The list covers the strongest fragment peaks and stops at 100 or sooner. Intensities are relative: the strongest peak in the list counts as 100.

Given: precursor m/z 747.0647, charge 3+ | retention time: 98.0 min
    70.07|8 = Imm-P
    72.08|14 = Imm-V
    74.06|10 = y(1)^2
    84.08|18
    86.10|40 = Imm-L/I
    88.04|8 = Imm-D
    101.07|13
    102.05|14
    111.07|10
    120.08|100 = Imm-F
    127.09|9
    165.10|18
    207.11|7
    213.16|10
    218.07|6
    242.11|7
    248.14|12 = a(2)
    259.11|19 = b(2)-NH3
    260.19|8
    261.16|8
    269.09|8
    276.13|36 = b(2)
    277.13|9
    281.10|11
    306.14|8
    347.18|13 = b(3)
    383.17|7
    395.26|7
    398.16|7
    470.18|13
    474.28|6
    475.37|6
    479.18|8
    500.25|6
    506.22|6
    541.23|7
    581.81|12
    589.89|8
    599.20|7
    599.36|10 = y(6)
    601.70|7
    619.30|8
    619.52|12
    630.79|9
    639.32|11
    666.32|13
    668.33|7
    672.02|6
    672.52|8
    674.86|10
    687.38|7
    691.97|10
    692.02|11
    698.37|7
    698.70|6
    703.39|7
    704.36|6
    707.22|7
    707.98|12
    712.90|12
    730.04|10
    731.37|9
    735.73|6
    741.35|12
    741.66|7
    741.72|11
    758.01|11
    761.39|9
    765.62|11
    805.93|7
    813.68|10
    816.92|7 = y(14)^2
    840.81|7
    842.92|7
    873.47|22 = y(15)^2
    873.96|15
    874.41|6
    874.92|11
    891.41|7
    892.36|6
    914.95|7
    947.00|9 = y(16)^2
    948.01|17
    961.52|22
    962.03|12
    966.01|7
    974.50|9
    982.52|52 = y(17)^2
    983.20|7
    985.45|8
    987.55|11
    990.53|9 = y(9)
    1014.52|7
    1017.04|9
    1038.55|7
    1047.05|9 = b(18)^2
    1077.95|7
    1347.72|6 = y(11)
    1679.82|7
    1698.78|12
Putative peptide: FQAFLADVWK[Carbamyl]YDIAAGRPK
Confidence: very low
Next best: none found
Neutral mass: 2238.172 Da

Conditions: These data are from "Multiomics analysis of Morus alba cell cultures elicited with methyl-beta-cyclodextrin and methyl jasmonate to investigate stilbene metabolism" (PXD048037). organism=Morus alba. Sample conditions: material: suspension culture cells; extract: total protein, phenol extraction, tryptic digest. Digestion enzyme: trypsin. Instrument: 6550 iFunnel Q-TOF LC/MS; fragmentation: CID.